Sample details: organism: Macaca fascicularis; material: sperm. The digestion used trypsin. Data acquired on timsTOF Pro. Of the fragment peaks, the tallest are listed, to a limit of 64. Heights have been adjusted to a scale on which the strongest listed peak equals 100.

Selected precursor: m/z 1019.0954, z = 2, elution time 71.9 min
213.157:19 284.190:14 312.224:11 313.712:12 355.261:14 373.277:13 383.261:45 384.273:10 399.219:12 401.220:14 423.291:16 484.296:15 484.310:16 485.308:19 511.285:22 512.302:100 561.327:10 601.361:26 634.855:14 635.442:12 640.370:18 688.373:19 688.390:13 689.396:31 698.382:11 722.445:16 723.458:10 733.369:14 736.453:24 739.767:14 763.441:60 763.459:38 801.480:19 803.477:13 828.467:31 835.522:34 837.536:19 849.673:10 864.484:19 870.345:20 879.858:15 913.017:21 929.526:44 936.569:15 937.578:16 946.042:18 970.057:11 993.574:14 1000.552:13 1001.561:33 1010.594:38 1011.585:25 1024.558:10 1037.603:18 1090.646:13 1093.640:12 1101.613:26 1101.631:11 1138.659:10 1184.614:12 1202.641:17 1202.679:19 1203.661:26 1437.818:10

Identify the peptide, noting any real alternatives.
1. VLVAEPLLTTAQISGGNLLK: very strong

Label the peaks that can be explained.
ion	m/z
b5	512.302
b4	383.261
y9	929.526
y15²⁺	763.459
precursor-NH3²⁺	1010.594
b8	835.522
y6	601.361
y18²⁺	913.017
b2	213.157
y12	1202.679
y8	801.480
b10	1037.603
b7	722.445
b9 isotope	937.578
a5	484.310
b9	936.569
b11-H2O	1090.646
y3	373.277
y7	688.390
y10	1000.552
b3	312.224
y11	1101.631

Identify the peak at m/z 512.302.
The ion b5 gives the peak at m/z 512.302; it corresponds to the first 5 residues (VLVAE), charge 1+.

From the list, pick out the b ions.
b2, b3, b4, b5, b7, b8, b9 and b10.